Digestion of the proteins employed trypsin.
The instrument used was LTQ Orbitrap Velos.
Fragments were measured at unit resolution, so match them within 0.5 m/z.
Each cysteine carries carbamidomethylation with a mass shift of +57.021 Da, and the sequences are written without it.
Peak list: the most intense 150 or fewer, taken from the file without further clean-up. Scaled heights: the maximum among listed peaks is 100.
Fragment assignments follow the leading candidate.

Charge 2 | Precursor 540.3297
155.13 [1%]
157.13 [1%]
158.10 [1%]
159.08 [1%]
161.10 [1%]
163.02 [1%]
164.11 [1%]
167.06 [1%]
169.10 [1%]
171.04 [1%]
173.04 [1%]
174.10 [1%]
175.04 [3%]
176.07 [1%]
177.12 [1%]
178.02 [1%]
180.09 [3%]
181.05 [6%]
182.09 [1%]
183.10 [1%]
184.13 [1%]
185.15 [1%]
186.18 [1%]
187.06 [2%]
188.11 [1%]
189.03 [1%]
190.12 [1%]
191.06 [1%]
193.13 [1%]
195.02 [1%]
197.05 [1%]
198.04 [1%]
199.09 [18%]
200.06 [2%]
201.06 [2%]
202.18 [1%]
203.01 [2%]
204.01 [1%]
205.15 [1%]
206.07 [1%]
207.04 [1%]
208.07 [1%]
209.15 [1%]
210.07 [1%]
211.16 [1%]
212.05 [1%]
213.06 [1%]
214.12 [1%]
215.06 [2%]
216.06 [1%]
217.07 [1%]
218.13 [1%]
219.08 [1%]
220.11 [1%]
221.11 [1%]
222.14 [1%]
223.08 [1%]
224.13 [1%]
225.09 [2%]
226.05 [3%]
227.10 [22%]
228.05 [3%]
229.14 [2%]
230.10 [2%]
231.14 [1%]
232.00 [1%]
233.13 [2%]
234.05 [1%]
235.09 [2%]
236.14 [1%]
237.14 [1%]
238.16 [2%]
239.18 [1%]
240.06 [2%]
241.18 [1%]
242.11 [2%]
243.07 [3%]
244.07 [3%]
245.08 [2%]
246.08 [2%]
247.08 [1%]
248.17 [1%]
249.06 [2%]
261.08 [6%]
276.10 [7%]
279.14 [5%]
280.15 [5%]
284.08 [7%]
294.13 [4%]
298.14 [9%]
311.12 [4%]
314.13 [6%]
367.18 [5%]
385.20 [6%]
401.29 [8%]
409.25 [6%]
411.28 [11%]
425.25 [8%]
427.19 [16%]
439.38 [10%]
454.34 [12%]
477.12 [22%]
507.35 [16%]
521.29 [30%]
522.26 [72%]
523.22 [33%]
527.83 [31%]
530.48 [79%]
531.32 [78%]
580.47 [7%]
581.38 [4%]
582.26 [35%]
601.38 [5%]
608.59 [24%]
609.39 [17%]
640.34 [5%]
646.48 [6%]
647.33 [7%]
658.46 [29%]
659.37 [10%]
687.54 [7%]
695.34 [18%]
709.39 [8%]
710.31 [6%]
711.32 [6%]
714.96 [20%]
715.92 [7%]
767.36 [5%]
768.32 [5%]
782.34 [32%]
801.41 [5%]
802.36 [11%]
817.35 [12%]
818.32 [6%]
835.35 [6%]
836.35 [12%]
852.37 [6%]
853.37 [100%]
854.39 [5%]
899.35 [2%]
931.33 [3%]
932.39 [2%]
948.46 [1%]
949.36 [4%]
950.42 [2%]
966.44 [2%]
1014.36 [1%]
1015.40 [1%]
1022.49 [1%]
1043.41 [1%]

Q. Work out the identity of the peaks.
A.
y_1+ +R[Label:13C(6)]: 181.05
y_5+: 582.26
y_6+ +I: 695.34
y_7+ +S: 782.34
y_8+ +A: 853.37
y_8++: 427.19
y_9+ +L: 966.44
b_2+ +LL: 227.10
b_3+ +A: 298.14
b_4+ +S: 385.20
y_8-H2O+: 835.35
y_8-NH3+: 836.35
b_4-H2O+: 367.18
a_2+: 199.09
y_8+ 13C: 854.39

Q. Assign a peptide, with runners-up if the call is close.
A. LLASINSTVR[Label:13C(6)] (confidence 0.99)

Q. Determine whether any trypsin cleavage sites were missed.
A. No missed cleavages.

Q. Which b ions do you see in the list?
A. b2, b3 and b4.